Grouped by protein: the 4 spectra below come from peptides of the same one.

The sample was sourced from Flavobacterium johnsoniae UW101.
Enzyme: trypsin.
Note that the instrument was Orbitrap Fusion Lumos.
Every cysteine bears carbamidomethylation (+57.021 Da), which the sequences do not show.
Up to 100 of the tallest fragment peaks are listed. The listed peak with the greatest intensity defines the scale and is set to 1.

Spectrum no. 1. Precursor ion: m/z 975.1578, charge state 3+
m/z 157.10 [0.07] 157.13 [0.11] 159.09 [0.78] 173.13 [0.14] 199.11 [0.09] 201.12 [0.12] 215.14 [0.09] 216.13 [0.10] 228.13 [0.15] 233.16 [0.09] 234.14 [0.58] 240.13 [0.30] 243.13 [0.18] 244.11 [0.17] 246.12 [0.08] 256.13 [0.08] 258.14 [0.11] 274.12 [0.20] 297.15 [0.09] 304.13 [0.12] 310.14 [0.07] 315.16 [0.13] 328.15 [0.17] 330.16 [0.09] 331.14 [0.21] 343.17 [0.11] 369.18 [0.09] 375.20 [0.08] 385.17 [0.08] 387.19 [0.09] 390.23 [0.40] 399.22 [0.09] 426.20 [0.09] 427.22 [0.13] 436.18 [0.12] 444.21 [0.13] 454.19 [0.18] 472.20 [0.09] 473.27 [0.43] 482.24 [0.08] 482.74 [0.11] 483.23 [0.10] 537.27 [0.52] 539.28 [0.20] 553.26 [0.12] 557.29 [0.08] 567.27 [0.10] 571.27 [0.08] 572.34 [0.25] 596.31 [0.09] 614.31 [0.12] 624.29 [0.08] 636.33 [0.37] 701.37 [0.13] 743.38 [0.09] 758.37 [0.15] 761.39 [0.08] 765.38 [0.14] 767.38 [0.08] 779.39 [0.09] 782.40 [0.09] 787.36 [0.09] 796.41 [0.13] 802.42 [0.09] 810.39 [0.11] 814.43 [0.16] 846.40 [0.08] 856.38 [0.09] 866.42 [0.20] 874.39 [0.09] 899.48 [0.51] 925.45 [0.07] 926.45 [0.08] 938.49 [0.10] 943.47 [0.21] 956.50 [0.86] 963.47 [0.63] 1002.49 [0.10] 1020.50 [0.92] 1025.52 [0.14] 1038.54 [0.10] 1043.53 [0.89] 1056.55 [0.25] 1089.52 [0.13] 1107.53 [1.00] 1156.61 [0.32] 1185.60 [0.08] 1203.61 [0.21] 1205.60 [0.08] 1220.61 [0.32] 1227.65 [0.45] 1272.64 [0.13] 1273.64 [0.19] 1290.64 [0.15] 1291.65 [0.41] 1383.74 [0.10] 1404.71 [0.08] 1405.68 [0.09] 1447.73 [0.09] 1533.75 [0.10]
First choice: EKELNSIELFSWGVALSGPTEVM(+15.99)GVSK (near certain)
Annotation: 234.14 y2; 390.23 y4; 537.27 y5; 636.33 y6; 765.38 y7; 866.42 y8; 963.47 y9; 482.24 y9 2+; 1020.50 y10; 1107.53 y11; 1220.61 y12; 1291.65 y13; 1447.73 y15; 258.14 b2; 387.19 b3; 614.31 b5; 814.43 b7; 943.47 b8; 1056.55 b9; 1203.61 b10; 1290.64 b11; 1533.75 b13; 767.38 b13 2+; 216.13 y2-H2O; 473.27 y5-CH4SO; 572.34 y6-CH4SO; 701.37 y7-CH4SO; 802.42 y8-CH4SO; 899.48 y9-CH4SO; 956.50 y10-CH4SO; 1002.49 y10-H2O; 1043.53 y11-CH4SO; 1089.52 y11-H2O; 1156.61 y12-CH4SO; 1227.65 y13-CH4SO; 1383.74 y15-CH4SO; 240.13 b2-H2O; 369.18 b3-H2O; 796.41 b7-H2O; 925.45 b8-H2O; 1038.54 b9-H2O; 1185.60 b10-H2O; 1272.64 b11-H2O; 758.37 b13-H2O 2+; 157.10 GV internal; 173.13 SI-CO internal; 199.11 PT internal; 201.12 SI internal; 215.14 EL-CO internal; 228.13 LN internal; 243.13 EL internal; 244.11 WG internal; 246.12 SW-CO internal; 256.13 GPT internal; 274.12 SW internal; 297.15 LNS-H2O internal; 304.13 VM(+15.99)G internal; 310.14 PTE-H2O internal; 315.16 LNS internal; 328.15 PTE internal; 330.16 SIE internal; 331.14 SWG internal; 343.17 WGV internal; 385.17 GPTE internal; 427.22 PTEV internal; 444.21 ELNS internal; 159.09 W immonium; 926.45 b8-H2O isotope; 1273.64 b11-H2O isotope

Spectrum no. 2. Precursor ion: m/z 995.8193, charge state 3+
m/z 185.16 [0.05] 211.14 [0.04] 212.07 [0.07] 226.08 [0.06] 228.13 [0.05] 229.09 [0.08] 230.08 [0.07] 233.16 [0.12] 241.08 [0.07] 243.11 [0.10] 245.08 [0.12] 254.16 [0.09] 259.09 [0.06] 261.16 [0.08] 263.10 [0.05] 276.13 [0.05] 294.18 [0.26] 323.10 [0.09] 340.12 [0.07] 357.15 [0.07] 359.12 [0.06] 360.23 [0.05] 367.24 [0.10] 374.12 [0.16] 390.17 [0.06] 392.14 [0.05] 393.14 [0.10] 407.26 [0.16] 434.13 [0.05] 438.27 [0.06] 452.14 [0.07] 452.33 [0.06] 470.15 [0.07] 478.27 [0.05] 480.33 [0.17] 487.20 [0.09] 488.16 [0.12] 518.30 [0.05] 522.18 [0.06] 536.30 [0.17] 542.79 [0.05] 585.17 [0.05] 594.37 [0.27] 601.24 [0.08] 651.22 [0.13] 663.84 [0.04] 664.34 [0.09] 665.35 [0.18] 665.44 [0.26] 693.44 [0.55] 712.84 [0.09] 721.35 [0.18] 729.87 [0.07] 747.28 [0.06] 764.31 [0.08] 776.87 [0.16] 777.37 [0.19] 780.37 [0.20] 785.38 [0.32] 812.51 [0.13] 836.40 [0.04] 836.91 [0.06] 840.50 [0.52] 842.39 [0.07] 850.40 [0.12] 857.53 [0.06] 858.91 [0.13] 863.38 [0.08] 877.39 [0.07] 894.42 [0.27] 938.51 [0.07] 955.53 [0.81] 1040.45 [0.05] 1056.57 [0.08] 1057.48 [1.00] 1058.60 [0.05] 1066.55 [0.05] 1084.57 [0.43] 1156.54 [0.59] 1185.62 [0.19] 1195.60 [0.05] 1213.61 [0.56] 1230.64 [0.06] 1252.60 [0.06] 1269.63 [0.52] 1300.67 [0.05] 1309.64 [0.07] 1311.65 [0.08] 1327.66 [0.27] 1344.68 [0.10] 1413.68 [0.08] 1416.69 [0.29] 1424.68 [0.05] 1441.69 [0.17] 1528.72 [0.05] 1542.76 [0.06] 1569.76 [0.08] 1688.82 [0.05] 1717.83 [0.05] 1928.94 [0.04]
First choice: RPLLNVFDEENNQFLVYNDEELFK (near certain)
Annotation: 294.18 y2; 407.26 y3; 536.30 y4; 665.35 y5; 780.37 y6; 894.42 y7; 1057.48 y8; 1156.54 y9; 1269.63 y10; 1416.69 y11; 254.16 b2; 367.24 b3; 480.33 b4; 594.37 b5; 693.44 b6; 840.50 b7; 955.53 b8; 478.27 b8 2+; 1084.57 b9; 542.79 b9 2+; 1213.61 b10; 1327.66 b11; 664.34 b11 2+; 1441.69 b12; 721.35 b12 2+; 1569.76 b13; 785.38 b13 2+; 858.91 b14 2+; 518.30 y4-H2O; 877.39 y7-NH3; 1040.45 y8-NH3; 1252.60 y10-NH3; 938.51 b8-NH3; 1195.60 b10-H2O; 1309.64 b11-H2O; 1424.68 b12-NH3; 712.84 b12-NH3 2+; 776.87 b13-NH3 2+; 850.40 b14-NH3 2+; 452.33 a4; 665.44 a6; 812.51 a7; 1056.57 a9; 1185.62 a10; 211.14 PL internal; 228.13 LN internal; 229.09 NN internal; 230.08 ND internal; 233.16 FL-CO internal; 241.08 EE-H2O internal; 243.11 NQ internal; 245.08 DE internal; 259.09 EE internal; 261.16 FL internal; 263.10 FD internal; 276.13 QF internal; 357.15 NNQ internal; 359.12 NDE internal; 360.23 FLV internal; 374.12 DEE internal; 390.17 NQF internal; 392.14 FDE internal; 393.14 YND internal; 438.27 PLLN internal; 487.20 DEEL internal; 488.16 DEEN internal; 522.18 YNDE internal; 777.37 b13-NH3 2+ isotope

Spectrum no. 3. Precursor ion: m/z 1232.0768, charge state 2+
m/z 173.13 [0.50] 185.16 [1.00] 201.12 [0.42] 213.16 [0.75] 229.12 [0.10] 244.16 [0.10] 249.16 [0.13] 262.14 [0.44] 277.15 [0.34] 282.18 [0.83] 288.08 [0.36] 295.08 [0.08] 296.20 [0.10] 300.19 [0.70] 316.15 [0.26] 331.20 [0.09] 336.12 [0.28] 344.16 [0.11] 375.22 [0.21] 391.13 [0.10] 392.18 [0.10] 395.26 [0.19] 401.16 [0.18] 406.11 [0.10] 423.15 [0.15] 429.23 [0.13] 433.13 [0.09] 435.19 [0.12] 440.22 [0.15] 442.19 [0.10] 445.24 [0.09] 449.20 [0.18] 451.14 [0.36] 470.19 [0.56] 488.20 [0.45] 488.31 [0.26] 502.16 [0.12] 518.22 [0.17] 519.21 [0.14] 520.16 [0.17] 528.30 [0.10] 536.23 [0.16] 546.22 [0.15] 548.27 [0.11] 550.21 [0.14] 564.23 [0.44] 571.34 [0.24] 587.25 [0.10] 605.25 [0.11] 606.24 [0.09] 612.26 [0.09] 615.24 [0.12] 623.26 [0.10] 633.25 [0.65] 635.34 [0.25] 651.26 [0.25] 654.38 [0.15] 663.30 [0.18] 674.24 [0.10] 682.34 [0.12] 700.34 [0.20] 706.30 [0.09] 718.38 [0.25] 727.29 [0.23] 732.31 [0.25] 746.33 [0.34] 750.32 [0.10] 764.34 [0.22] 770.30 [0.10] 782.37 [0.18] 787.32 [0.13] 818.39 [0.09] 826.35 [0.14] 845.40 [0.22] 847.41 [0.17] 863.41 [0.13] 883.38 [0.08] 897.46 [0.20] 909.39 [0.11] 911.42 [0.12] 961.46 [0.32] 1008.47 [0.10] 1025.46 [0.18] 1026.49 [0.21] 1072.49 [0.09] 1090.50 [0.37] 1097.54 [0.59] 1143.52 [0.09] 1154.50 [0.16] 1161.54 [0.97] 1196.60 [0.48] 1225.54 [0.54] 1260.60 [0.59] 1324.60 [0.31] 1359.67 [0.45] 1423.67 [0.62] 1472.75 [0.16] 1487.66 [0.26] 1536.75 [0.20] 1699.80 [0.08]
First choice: VISIDGDYLYVAENEM(+15.99)M(+15.99)LIDK (near certain)
Annotation: 262.14 y2; 375.22 y3; 488.31 y4; 635.34 y5; 782.37 y6; 911.42 y7; 1025.46 y8; 1154.50 y9; 1225.54 y10; 1324.60 y11; 1487.66 y12; 213.16 b2; 300.19 b3; 528.30 b5; 700.34 b7; 863.41 b8; 571.34 y5-CH4SO; 718.38 y6-CH4SO; 847.41 y7-CH4SO; 961.46 y8-CH4SO; 1090.50 y9-CH4SO; 1161.54 y10-CH4SO; 1260.60 y11-CH4SO; 1423.67 y12-CH4SO; 1536.75 y13-CH4SO; 282.18 b3-H2O; 395.26 b4-H2O; 682.34 b7-H2O; 845.40 b8-H2O; 185.16 a2; 288.08 DGD internal; 316.15 SID internal; 336.12 GDY internal; 391.13 NEM(+15.99) internal; 392.18 DYL internal; 401.16 IDGD internal; 429.23 ISID internal; 440.22 YLY internal; 449.20 GDYL internal; 451.14 DGDY internal; 520.16 ENEM(+15.99) internal

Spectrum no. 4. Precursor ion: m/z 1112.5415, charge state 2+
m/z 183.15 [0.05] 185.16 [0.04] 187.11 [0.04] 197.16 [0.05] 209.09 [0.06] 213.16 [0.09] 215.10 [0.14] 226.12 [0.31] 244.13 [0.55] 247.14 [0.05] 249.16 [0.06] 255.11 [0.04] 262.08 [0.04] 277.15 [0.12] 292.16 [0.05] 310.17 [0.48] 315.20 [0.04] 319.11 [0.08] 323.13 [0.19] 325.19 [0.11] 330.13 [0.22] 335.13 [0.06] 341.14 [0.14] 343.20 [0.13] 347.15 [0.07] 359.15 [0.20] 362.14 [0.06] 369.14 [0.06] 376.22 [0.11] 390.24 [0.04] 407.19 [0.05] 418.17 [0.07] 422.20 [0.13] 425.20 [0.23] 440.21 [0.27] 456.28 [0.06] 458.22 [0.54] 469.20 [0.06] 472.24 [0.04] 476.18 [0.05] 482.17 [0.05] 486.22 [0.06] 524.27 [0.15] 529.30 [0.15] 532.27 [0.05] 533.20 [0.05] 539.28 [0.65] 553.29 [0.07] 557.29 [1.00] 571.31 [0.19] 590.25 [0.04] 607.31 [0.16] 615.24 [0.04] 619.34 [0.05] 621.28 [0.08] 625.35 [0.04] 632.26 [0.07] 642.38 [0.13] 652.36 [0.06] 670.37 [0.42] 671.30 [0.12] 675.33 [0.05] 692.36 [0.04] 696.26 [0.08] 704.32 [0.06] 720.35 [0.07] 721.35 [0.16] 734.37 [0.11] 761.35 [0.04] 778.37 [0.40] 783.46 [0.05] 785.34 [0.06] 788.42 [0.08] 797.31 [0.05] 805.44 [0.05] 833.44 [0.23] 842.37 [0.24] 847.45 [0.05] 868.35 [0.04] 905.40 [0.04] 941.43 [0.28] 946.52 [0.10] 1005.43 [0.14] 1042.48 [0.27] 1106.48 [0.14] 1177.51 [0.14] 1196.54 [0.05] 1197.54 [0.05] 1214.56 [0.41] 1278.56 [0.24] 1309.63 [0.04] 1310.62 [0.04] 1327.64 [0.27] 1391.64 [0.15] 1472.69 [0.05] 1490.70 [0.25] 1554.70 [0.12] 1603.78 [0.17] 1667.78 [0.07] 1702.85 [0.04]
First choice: VDDKVLYLTATYGNM(+15.99)VDYK (near certain)
Annotation: 310.17 y2; 425.20 y3; 524.27 y4; 671.30 y5; 785.34 y6; 842.37 y7; 1005.43 y8; 1106.48 y9; 1177.51 y10; 1278.56 y11; 1391.64 y12; 1554.70 y13; 1667.78 y14; 215.10 b2; 330.13 b3; 458.22 b4; 557.29 b5; 670.37 b6; 833.44 b7; 946.52 b8; 292.16 y2-H2O; 407.19 y3-H2O; 607.31 y5-CH4SO; 721.35 y6-CH4SO; 778.37 y7-CH4SO; 941.43 y8-CH4SO; 1042.48 y9-CH4SO; 1214.56 y11-CH4SO; 1327.64 y12-CH4SO; 1490.70 y13-CH4SO; 1603.78 y14-CH4SO; 1702.85 y15-CH4SO; 440.21 b4-H2O; 539.28 b5-H2O; 652.36 b6-H2O; 187.11 a2; 529.30 a5; 642.38 a6; 805.44 a7; 185.16 VL-CO internal; 213.16 VL internal; 244.13 DK internal; 249.16 LY-CO internal; 262.08 NM(+15.99) internal; 277.15 LY internal; 319.11 GNM(+15.99) internal; 335.13 YGN internal; 343.20 DKV internal; 359.15 DDK internal; 362.14 M(+15.99)VD internal; 376.22 VLY internal; 390.24 LYL internal; 418.17 GNM(+15.99)V internal; 456.28 DKVL internal; 476.18 NM(+15.99)VD internal; 482.17 YGNM(+15.99) internal

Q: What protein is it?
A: Pyrrolo-quinoline quinone repeat domain-containing protein (Fjoh_0237, A5FNF3).

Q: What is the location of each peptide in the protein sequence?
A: VISIDGDYLYVAENEMMLIDK (319-339), VDDKVLYLTATYGNMVDYK (365-383), RPLLNVFDEENNQFLVYNDEELFK (399-422), EKELNSIELFSWGVALSGPTEVMGVSK (442-468).

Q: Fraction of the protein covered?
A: 14% of the sequence (91 out of 635 residues).